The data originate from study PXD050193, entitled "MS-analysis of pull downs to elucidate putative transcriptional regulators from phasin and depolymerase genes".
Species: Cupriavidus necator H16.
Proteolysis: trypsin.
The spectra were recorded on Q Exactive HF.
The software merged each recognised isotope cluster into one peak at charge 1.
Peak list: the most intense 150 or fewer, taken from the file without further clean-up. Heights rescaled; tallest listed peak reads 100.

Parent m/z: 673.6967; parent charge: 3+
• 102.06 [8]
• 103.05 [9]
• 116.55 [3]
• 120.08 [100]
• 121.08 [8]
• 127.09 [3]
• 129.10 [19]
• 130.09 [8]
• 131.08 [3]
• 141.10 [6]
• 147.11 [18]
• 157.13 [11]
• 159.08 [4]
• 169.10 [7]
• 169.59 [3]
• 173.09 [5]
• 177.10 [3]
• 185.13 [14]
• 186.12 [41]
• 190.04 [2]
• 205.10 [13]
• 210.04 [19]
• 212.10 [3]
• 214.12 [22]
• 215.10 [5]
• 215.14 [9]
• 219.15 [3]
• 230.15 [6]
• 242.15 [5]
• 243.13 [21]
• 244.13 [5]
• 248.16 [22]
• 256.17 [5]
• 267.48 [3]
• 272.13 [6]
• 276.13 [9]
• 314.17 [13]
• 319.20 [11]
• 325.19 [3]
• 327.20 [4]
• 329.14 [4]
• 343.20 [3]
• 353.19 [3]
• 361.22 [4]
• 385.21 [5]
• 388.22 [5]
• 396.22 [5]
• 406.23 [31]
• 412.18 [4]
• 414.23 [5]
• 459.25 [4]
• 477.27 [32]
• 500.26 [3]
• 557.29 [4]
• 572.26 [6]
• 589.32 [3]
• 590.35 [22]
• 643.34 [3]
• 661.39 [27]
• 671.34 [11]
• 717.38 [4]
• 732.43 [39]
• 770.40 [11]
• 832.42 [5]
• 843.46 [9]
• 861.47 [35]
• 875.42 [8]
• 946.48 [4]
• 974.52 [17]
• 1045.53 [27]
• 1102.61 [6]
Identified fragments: 147.11 y1 +K; 248.16 y2 +T; 319.20 y3 +A; 406.23 y4 +S; 477.27 y5 +A; 590.35 y6 +L; 661.39 y7 +A; 732.43 y8 +A; 861.47 y9 +E; 1102.61 y12 +GAL; 214.12 b2 +NV; 572.26 b5 +DKD; 671.34 b6 +V; 770.40 b7 +V; 1045.53 b10 +FGA; 129.10 y1-H2O; 130.09 y1-NH3; 230.15 y2-H2O; 388.22 y4-H2O; 459.25 y5-H2O; 843.46 y9-H2O; 186.12 a2; 643.34 a6; 131.08 int AS-CO; 157.13 int AL-CO; 159.08 int AS; 173.09 int AT; 177.10 int FG-CO; 185.13 int AL; 205.10 int FG; 215.10 int VD; 215.14 int LE-CO; 242.15 int GAL; 243.13 int LE; 244.13 int DK; 256.17 int AAL; 272.13 int EAA; 276.13 int FGA; 314.17 int DVV; 327.20 int AALA; 343.20 int VDK; 385.21 int ALEA; 102.06 E immonium; 120.08 F immonium; 121.08 F immonium+i
First choice: NVDKDVVFGALEAALASATK (confidence 0.99)
PTMs: none
Formula: C89H147N23O30
Monoisotopic mass: 2018.0684 Da
Precursor error: -0.1 ppm
Intensity explained: 83%
Bond coverage: 15 of 19
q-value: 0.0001
Protein's organism: Cupriavidus necator
Measured neutral mass: 2018.068 Da
Order not fixed by the main ion series: N1-V2, D3-D5, G9-A10